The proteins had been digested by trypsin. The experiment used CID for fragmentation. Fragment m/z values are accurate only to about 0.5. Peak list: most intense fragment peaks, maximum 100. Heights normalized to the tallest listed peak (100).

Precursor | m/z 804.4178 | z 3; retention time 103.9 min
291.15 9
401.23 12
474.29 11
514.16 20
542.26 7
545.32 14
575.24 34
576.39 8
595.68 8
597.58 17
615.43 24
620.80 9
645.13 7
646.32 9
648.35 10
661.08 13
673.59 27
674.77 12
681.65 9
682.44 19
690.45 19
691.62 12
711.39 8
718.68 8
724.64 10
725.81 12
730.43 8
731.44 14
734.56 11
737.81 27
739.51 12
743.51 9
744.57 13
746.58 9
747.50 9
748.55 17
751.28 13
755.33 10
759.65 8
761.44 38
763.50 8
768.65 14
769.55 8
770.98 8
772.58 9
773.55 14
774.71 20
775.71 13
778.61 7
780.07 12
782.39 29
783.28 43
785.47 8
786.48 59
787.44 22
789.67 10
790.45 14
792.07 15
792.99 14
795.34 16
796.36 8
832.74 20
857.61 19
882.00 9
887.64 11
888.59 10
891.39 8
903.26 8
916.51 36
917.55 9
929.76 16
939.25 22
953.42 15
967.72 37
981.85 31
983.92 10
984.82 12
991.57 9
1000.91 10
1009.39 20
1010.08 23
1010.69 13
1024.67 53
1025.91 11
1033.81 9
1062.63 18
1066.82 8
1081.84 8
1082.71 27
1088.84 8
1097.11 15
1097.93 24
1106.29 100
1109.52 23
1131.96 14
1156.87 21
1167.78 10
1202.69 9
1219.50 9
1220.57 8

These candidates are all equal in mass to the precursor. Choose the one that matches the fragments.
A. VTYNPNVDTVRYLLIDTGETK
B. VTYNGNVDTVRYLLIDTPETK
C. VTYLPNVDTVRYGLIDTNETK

Candidate B. How many b and y ions does each candidate match? 13 for A, 18 for B and 10 for C.

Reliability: confident
Labelled peaks: y4 at 474.29 | y5 at 575.24 | y6 at 690.45 | y8 at 916.51 | y12^2 at 724.64 | y14^2 at 832.74 | y15^2 at 882.00 | y16^2 at 939.25 | y17^2 at 967.72 | y18^2 at 1024.67 | y19^2 at 1106.29 | y20^2 at 1156.87 | b11 at 1219.50 | b19^2 at 1082.71 | y7-H2O at 785.47 | y7-NH3 at 786.48 | b7-H2O at 730.43 | b13^2 or b7 at 748.55 | y5 isotope at 576.39 | y7-NH3 isotope at 787.44 | y8 isotope at 917.55 | b11 isotope at 1220.57